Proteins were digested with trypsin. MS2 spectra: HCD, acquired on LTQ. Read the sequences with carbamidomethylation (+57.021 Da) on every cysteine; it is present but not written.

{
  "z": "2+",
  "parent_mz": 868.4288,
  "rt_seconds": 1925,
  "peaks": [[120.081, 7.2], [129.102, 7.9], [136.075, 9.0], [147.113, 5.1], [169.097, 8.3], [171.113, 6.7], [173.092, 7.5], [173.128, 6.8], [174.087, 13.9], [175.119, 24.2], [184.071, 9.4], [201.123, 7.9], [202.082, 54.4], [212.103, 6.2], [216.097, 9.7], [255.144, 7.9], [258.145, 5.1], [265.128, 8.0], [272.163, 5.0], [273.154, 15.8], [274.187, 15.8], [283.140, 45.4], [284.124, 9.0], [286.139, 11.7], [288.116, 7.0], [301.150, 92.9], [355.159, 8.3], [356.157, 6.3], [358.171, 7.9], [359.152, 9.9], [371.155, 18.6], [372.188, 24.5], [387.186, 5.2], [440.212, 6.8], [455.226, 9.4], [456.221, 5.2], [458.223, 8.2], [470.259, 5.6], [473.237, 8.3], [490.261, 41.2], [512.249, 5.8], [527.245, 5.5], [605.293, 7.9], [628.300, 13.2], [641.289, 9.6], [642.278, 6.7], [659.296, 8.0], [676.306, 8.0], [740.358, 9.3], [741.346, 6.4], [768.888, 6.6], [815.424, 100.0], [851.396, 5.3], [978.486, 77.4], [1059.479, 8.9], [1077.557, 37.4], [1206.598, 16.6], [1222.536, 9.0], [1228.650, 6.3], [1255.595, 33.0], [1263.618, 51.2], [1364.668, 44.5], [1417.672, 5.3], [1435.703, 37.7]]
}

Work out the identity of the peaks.
175.119 y1, 274.187 y2, 490.261 y4, 605.293 y5, 815.424 y7, 978.486 y8, 1077.557 y9, 1206.598 y10, 1263.618 y11, 1364.668 y12, 1435.703 y13, 202.082 b2, 301.150 b3, 372.188 b4, 473.237 b5, 659.296 b7, 184.071 b2-H2O, 283.140 b3-H2O, 284.124 b3-NH3, 355.159 b4-NH3, 455.226 b5-H2O, 512.249 b6-H2O, 641.289 b7-H2O, 642.278 b7-NH3, 740.358 b8-H2O, 741.346 b8-NH3, 174.087 a2, 273.154 a3, 171.113 int. VA, 173.092 int. AT, 258.145 int. SVA, 286.139 int. GEV, 288.116 int. TGE, 387.186 int. TGEV, 136.075 imm Y

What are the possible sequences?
{"NSVATGEVYPLDSEVR": "confident"}

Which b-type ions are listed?
b2, b3, b4, b5 and b7.

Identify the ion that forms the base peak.
m/z 815.424 is due to y7, that is, the last 7 residues (PLDSEVR), charge 1+.

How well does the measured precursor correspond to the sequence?
The calculated m/z comes out at 868.4285, for an error of +0.3 ppm.

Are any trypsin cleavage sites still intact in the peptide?
Missed sites: 0.